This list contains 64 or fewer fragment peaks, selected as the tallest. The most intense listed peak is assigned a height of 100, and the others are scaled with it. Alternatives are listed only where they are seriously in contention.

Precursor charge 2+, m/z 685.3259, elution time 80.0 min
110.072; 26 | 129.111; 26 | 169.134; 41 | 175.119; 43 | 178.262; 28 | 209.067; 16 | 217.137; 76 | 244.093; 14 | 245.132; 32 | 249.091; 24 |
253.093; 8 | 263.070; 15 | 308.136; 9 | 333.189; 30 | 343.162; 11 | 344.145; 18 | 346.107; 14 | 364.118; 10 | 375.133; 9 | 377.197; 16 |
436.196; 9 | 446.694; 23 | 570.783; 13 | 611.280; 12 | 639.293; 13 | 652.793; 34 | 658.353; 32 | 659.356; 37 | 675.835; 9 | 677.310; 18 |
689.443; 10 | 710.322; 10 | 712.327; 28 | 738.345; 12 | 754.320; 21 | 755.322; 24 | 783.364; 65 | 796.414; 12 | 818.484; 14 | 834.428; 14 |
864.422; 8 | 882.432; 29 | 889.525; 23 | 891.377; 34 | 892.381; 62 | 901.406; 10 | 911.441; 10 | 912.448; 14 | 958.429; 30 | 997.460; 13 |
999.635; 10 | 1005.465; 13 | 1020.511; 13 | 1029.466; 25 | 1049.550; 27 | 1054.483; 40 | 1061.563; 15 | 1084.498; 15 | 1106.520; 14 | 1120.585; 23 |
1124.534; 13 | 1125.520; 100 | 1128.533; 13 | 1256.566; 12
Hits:
1. IMAGN(+0.98)VATYDGTR, 99%
Elemental formula: C57H92N16O21S; Calculated mass: 1368.6344 Da; Cleavages seen: 10 of 12; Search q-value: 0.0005; Neutral mass: 1368.637 Da
Marked peaks: y1 175.12, a2 217.14, int(AGN(+0.98)) 244.09, b2 245.13, y3 333.19, int(AGN(+0.98)V) 343.16, int(MAGN(+0.98)) 375.13, y5 611.28, y6 712.33, y7 783.36, y8-H2O 864.42, y8 882.43, y9 997.46, y10 1054.48, y11 1125.52, y12 1256.57

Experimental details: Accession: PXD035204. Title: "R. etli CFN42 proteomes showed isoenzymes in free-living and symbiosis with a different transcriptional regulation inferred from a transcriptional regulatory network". Sampled organism(s): Rhizobium etli CFN 42. Recorded for this sample: strain: CFN42; material: free-living cells; setting: free-living culture; time: 6 h growth; medium: minimal medium with ammonium chloride and succinate. The proteins were cleaved with trypsin. Which instrument and fragmentation? LTQ and HCD.